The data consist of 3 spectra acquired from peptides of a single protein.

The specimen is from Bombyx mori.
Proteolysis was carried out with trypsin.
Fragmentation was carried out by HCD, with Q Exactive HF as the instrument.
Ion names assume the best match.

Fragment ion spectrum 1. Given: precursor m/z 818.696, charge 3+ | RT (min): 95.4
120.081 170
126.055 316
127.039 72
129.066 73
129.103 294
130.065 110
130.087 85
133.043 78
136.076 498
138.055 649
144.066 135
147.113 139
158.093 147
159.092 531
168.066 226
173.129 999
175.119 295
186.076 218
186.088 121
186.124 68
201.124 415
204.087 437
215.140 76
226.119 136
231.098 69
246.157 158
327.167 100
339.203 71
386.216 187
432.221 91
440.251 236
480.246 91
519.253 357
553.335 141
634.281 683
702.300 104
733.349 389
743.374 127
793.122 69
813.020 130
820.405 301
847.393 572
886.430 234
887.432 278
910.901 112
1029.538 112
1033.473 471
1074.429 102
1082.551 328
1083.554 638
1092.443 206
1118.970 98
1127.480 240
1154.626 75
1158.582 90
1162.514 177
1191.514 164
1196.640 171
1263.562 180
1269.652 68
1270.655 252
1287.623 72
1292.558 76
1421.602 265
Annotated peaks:
Imm-C(cam): 133.043
Imm-Y: 136.076
y1-NH3: 158.093
Imm-W: 159.092
a2: 173.129
y1: 175.119
b2: 201.124
TE internal: 231.098
y2: 246.157
y4: 432.221
y5: 519.253
y6: 634.281
b13-H2O(2+): 702.300
y7: 733.349
precursor-NH3(3+): 813.020
y8: 847.393
b16(2+): 910.901
y9: 1033.473
b10-H2O: 1074.429
b10: 1092.443
y20-NH3(2+): 1118.970
y20(2+): 1127.480
y10: 1162.514
b11: 1191.514
y11: 1263.562
b12: 1292.558
b13: 1421.602
Possible identities: {"TVYTASHDGC[+57.0215]VTEWNVDSGEAR": "99%"}

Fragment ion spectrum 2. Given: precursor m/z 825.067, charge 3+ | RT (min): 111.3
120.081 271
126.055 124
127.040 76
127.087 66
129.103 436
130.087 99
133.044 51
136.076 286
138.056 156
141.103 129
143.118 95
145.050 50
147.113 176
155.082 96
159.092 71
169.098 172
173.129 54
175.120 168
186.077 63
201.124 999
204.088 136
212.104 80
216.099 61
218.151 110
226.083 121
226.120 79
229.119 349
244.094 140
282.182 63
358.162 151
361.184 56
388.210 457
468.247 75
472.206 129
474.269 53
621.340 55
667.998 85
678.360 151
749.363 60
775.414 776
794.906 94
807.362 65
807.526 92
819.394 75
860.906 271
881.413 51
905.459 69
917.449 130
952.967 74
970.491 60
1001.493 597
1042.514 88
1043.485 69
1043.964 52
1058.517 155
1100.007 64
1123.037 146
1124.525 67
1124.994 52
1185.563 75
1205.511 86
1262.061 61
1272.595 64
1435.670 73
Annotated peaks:
y1-H2O: 129.103
y1-NH3: 130.087
Imm-C(cam): 133.044
Imm-Y: 136.076
PA-CO internal: 141.103
y1: 147.113
PA internal: 169.098
a2: 201.124
NP internal: 212.104
EN-CO internal: 216.099
y2: 218.151
EN-H2O internal: 226.083
b2: 229.119
EN internal: 244.094
PAI internal: 282.182
b3: 358.162
PAIAD internal: 468.247
b4: 472.206
precursor-NH3(3+): 819.394
y15(2+): 860.906
y8: 905.459
y16(2+): 917.449
y17(2+): 952.967
y18(2+): 1001.493
y9: 1042.514
y19(2+): 1058.517
y20(2+): 1123.037
y11: 1272.595
y12: 1435.670
Possible identities: {"DIENPAIADVYTEHSC[+57.0215]QVNVAK": "99%"}

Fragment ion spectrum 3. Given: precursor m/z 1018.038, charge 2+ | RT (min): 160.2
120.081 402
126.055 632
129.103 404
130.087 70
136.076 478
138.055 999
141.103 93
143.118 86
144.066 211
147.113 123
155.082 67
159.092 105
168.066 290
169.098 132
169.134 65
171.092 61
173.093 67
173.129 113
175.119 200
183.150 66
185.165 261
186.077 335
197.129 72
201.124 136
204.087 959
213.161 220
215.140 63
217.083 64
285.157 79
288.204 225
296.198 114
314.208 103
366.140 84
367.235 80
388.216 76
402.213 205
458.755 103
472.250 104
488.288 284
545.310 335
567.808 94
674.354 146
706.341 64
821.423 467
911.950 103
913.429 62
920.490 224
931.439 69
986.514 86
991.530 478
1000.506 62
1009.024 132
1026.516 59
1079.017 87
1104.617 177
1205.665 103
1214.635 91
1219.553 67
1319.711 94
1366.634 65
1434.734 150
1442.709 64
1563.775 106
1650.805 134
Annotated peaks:
Imm-F: 120.081
y1-H2O: 129.103
y1-NH3: 130.087
y1: 147.113
a2: 185.165
b2: 213.161
b3-H2O: 296.198
b3: 314.208
b4-H2O: 367.235
y4: 488.288
y5: 545.310
y6: 674.354
y7: 821.423
y17(2+): 911.950
b9-H2O: 913.429
y8: 920.490
b9: 931.439
y9: 991.530
precursor-H2O(2+): 1009.024
b10-H2O: 1026.516
y10: 1104.617
y11: 1205.665
b12: 1214.635
y12: 1319.711
y13: 1434.734
y14: 1563.775
y15: 1650.805
Possible identities: {"IVTASEDNTIAVFEGPPFK": "99%"}

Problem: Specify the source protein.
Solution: Actin-interacting protein 1 (A0A8R2AI39).

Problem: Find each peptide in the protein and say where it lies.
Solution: DIENPAIADVYTEHSCQVNVAK (44-65), IVTASEDNTIAVFEGPPFK (162-180), TVYTASHDGCVTEWNVDSGEAR (333-354).

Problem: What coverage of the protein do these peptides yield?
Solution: 63 of 605 residues covered (10%).